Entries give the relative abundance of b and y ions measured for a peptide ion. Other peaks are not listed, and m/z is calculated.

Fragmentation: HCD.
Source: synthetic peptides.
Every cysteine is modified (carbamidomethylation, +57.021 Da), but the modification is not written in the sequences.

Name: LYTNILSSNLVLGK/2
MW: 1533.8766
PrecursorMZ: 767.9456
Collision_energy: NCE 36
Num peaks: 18
147.113 160 y1
204.134 619 y2
277.155 709 b2
317.218 999 y3
378.202 190 b3
416.287 400 y4
492.245 250 b4
529.371 110 y5
605.329 180 b5
643.414 110 y6
718.413 20 b6
730.446 260 y7
817.478 799 y8
930.562 889 y9
1043.646 180 y10
1119.604 20 b10
1157.689 100 y11
1258.737 120 y12

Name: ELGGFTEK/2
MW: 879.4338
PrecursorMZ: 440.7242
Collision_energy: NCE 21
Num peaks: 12
147.113 90 y1
243.134 80 b2
262.639 30 y4++
276.155 80 y2
291.150 10 y5++
319.661 270 y6++
376.203 60 y7++
377.203 290 y3
524.271 170 y4
581.293 140 y5
638.314 999 y6
751.398 20 y7

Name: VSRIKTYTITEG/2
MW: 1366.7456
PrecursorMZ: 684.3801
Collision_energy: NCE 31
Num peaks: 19
187.108 40 b2
205.082 190 y2
306.130 939 y3
343.209 200 b3
419.214 100 y4
424.753 100 b7++
456.293 140 b4
475.277 549 b8++
520.261 60 y5
531.819 629 b9++
582.343 589 b10++
584.388 310 b5
634.846 60 y11++
646.864 799 b11++
685.436 240 b6
848.499 380 b7
949.547 450 b8
1062.631 999 b9
1163.678 130 b10

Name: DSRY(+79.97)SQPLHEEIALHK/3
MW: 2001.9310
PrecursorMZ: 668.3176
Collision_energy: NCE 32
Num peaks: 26
147.113 270 y1
284.172 250 y2
359.167 20 b3
397.256 100 y3
409.147 130 b6++
457.674 80 b7++
468.293 40 y4
488.764 320 y8++
514.216 20 b8++
581.377 60 y5
582.745 240 b9++
593.833 170 y10++
647.267 260 b10++
689.229 50 b5
710.420 140 y6
711.788 509 b11++
768.330 440 b12++
803.849 999 b13++
817.288 569 b6
839.462 270 y7
860.391 400 b14++
928.920 140 b15++
976.521 300 y8
1027.424 380 b8
1164.483 30 b9
1186.658 30 y10

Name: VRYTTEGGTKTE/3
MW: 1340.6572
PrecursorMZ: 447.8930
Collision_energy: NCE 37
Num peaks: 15
148.060 818 y1
239.629 145 y4++
249.108 309 y2
256.177 999 b2
268.140 54 y5++
377.203 799 y3
419.240 454 b3
478.251 400 y4
520.288 926 b4
535.272 345 y5
592.294 981 y6
621.336 999 b5
721.336 164 y7
750.378 236 b6
807.400 54 b7

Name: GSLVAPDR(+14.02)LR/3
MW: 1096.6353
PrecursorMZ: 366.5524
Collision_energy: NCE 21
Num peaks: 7
145.061 40 b2
229.664 30 y3++
258.145 20 b3
335.703 80 y5++
371.222 529 y6++
420.756 999 y7++
477.298 519 y8++

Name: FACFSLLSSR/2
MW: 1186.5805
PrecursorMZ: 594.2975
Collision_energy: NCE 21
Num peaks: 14
175.119 70 y1
219.113 350 b2
349.183 220 y3
379.143 450 b3
462.267 210 y4
485.245 929 y8++
520.763 80 y9++
526.212 90 b4
575.351 170 y5
662.383 999 y6
726.328 80 b6
809.452 589 y7
839.412 80 b7
969.482 609 y8

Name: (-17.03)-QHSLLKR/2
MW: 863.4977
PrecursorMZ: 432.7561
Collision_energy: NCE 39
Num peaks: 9
175.119 809 y1
249.098 999 b2
303.214 270 y2
308.711 30 y5++
336.130 609 b3
416.298 390 y3
449.214 40 b4
529.382 260 y4
616.414 859 y5

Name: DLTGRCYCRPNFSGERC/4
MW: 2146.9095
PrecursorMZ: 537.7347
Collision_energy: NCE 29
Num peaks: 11
179.048 80 y1
229.118 60 b2
521.214 50 y4
587.917 10 y13+++
606.924 140 y14+++
608.246 30 y5
640.607 999 y15+++
641.774 10 y10++
678.301 10 y16+++
697.309 30 b11++
770.843 10 b12++

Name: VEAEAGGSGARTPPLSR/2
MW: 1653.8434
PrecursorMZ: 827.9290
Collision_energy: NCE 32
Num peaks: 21
175.119 410 y1
229.118 260 b2
262.151 70 y2
300.155 170 b3
429.198 130 b4
449.267 40 y8++
521.294 40 y10++
549.804 50 y11++
557.257 40 b6
569.341 480 y5
578.315 40 y12++
613.834 799 y13++
670.388 170 y6
678.355 40 y14++
713.873 999 y15++
778.395 60 y16++
985.470 120 b11
1086.517 150 b12
1155.623 40 y12
1393.707 40 b15
1480.739 170 b16